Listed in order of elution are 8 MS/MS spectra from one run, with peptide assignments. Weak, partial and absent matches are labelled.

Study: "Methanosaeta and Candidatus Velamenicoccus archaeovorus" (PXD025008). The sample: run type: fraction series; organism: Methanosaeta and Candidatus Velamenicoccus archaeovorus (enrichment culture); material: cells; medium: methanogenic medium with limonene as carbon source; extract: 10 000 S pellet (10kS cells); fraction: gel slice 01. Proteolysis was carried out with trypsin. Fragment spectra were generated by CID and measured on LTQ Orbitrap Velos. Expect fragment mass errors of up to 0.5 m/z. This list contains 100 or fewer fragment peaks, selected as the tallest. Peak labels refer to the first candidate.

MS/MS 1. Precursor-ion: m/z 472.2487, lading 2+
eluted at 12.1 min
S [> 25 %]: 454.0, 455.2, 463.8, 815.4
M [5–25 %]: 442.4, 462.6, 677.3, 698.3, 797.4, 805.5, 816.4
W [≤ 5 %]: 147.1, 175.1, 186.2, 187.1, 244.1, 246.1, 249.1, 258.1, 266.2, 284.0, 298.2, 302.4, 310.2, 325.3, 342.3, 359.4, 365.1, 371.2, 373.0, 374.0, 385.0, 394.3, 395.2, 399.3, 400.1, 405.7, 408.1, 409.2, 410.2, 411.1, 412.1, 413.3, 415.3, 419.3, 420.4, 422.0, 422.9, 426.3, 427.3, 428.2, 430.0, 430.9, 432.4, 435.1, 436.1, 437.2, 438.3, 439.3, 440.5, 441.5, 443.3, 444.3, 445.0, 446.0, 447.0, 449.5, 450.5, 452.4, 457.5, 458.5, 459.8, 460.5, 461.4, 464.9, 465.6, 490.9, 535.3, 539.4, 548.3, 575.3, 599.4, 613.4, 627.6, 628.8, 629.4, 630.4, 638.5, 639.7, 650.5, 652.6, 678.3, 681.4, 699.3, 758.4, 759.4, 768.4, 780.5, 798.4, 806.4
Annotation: 147.1 (y1 +K) | 246.1 (y2 +V) | 409.2 (y3 +Y) | 629.4 (y5 +GY) | 758.4 (y6 +E) | 815.4 (y7 +G) | 698.3 (b6) | 797.4 (b7 +V) | 630.4 (y5 M+1) | 699.3 (b6 M+1) | 816.4 (y7 M+1)
Interpretation: KGEGYYVK
Match probability: 65%
Also possible: something unlisted, 35%

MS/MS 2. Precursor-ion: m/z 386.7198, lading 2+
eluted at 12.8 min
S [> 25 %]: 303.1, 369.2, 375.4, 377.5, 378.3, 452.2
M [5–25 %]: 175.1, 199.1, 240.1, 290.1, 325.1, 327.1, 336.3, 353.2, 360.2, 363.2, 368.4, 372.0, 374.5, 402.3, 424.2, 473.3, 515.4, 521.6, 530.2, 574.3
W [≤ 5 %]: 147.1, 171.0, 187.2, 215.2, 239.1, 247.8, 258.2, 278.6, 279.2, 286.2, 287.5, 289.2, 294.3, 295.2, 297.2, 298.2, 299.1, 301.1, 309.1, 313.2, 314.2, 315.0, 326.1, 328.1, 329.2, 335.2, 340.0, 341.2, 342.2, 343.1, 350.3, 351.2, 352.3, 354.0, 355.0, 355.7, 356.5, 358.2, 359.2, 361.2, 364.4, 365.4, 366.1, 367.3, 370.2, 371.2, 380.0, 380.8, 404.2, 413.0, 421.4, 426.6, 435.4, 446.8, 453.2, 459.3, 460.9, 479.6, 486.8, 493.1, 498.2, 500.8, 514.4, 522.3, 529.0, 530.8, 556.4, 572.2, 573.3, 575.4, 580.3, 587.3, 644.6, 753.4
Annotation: nothing assigned
Interpretation: unknown

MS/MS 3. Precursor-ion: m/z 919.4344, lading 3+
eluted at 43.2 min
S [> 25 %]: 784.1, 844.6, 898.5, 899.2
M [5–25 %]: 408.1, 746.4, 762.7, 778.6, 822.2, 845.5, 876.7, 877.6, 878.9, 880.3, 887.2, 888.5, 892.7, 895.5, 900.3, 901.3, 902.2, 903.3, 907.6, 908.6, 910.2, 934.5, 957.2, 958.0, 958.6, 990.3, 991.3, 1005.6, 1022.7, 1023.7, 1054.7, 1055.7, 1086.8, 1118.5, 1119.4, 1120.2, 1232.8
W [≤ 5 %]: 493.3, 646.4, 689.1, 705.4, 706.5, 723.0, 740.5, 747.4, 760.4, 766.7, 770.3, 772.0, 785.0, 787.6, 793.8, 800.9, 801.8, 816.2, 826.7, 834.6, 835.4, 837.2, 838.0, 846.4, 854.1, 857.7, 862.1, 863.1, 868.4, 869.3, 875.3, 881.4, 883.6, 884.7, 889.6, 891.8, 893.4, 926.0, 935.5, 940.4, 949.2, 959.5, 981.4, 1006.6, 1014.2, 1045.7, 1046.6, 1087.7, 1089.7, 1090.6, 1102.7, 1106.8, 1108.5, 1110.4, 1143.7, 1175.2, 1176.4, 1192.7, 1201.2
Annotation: 646.4 (y6) | 844.6 (y8 +PT) | 958.6 (y9 +N) | 876.7 (y15++) | 990.3 (y17++ +NI) | 1054.7 (y18++ +E) | 1118.5 (y19++ +K) | 784.1 (y20+++ +I) | 822.2 (y21+++ +D) | 778.6 (b6) | 892.7 (b7 +N) | 957.2 (b15++) | 845.5 (y8 M+1) | 959.5 (y9 M+1)
Interpretation: YEDIKENITM(ox)REEMNPTTGIAER
Match probability: 90%
Also possible: YEDIKENITMREEM(ox)NPTTGIAER, 5%
Too few site-determining ions to place the modification firmly.
Modified residues: oxidation on M10
Intensity explained: 26%
Stretches of unproven order: Y1-E2, T9-M14, P16-T17, T18-R23

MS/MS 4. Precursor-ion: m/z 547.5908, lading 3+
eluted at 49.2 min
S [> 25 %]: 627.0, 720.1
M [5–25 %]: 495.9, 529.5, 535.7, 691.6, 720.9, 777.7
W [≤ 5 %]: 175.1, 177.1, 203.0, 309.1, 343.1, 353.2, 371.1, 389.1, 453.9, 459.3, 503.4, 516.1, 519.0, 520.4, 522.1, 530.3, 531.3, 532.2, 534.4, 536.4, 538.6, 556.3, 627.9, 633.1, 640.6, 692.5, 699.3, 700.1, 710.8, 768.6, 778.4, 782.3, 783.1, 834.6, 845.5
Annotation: 556.3 (y4) | 495.9 (y7++ +RDY) | 627.0 (y9++ +YV) | 691.6 (y10++ +E) | 720.1 (y11++ +G) | 777.7 (y12++ +D) | 203.0 (b2 +SD) | 768.6 (y12-H2O++) | 371.1 (b4-H2O)
Interpretation: SDGEYVRDYFYVK
Match probability: 98%
Also possible: none
Modified residues: none
Intensity explained: 68%
Stretches of unproven order: Y5-V6, R7-Y9, F10-K13

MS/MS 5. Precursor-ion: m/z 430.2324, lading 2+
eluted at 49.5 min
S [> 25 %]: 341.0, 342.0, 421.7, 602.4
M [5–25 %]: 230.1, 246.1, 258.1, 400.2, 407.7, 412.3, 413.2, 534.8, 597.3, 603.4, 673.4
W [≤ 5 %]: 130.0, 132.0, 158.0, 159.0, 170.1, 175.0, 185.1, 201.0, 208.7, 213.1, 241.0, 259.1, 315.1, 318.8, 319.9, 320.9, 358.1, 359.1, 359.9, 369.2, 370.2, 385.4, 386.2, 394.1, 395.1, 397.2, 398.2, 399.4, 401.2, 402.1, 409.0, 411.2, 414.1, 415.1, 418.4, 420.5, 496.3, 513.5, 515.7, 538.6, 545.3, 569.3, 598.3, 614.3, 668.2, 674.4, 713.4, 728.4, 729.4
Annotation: 175.0 (y1 +R) | 246.1 (y2 +A) | 545.3 (y4 +LW) | 602.4 (y5 +G) | 673.4 (y6 +A) | 258.1 (b2 +WA) | 315.1 (b3 +G) | 158.0 (y1-NH3) | 597.3 (b5-NH3) | 230.1 (a2) | 400.2 (a4) | 421.7 (parent-H2O++) | 598.3 (b5-NH3 M+1) | 603.4 (y5 M+1) | 674.4 (y6 M+1)
Interpretation: WAGLWAR
Match probability: 85%
Also possible: something unlisted, 15%
Modified residues: none
Intensity explained: 47%
Stretches of unproven order: L4-W5

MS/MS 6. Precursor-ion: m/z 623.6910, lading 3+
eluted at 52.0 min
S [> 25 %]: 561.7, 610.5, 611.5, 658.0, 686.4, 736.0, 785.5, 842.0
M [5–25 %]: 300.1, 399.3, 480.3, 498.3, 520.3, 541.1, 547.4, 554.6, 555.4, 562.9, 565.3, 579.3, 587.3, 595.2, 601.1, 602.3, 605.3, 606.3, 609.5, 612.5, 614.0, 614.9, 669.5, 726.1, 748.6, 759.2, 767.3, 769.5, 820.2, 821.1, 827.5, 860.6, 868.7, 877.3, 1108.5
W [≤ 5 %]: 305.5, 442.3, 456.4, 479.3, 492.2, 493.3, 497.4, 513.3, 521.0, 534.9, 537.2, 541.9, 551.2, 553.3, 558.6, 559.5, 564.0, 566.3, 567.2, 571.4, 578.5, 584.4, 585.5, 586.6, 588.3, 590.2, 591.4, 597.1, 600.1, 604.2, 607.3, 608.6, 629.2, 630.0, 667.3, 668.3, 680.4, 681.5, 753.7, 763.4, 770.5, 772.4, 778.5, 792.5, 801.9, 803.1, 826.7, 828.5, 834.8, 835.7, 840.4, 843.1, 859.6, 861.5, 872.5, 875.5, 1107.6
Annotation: nothing assigned
Interpretation: not identified

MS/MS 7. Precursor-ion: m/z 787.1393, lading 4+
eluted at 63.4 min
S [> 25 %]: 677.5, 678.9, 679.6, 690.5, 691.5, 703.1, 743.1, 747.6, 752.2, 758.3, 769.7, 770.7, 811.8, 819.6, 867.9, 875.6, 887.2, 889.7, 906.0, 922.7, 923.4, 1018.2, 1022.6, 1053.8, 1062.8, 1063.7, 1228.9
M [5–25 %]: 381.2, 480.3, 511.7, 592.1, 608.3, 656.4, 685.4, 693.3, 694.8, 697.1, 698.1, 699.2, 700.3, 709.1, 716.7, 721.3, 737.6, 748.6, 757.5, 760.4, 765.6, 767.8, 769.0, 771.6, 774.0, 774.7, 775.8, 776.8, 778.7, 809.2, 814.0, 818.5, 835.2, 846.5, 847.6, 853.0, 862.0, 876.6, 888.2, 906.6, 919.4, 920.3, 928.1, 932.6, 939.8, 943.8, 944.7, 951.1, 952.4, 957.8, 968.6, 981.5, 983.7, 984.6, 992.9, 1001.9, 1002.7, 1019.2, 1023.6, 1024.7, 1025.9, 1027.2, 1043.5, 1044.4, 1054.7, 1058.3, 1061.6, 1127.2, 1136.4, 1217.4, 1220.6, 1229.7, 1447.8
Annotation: 381.2 (y3 +SM(ox)K) | 480.3 (y4 +V) | 690.5 (y6 +PI) | 818.5 (y7 +Q) | 875.6 (y8 +G) | 1022.6 (y9 +F) | 992.9 (y18++) | 656.4 (b7) | 932.6 (b9 +YL) | 1061.6 (b10 +E) | 1447.8 (b14) | 862.0 (b16++ +KF) | 1027.2 (b19++ +DQS) | 1062.8 (b20++ +A) | 1136.4 (b21++ +F) | 1228.9 (b23++ +GQ) | 1018.2 (b19-H2O++) | 1053.8 (b20-H2O++) | 983.7 (b18++ or y18-H2O++) | 1043.5 (y19++ or b10-H2O) | 691.5 (y6 M+1) | 876.6 (y8 M+1) | 1023.6 (y9 M+1)
Interpretation: TPAVTGEYLETADVKFDQSAFGQPIVSM(ox)K
Match probability: 99%
Also possible: none
Modified residues: oxidation on M28
Intensity explained: 29%
Stretches of unproven order: T1-E7, Y8-L9, A12-V14, K15-F16, D17-S19, P24-I25, S27-K29

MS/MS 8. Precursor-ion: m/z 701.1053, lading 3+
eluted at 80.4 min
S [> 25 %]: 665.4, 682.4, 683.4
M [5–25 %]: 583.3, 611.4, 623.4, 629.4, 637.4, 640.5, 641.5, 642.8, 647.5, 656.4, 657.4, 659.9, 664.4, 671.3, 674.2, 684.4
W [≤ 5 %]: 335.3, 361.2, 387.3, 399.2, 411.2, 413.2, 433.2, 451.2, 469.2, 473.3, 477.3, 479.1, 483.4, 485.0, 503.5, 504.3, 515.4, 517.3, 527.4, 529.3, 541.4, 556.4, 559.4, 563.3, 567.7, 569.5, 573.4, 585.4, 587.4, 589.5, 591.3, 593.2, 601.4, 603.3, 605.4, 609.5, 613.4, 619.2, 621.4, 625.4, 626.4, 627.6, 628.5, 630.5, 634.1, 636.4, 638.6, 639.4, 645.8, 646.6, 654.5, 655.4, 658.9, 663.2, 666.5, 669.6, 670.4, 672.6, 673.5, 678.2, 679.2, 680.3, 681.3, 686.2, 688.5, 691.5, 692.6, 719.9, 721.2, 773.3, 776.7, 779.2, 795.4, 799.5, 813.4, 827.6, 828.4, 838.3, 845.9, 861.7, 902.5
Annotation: nothing assigned
Interpretation: not identified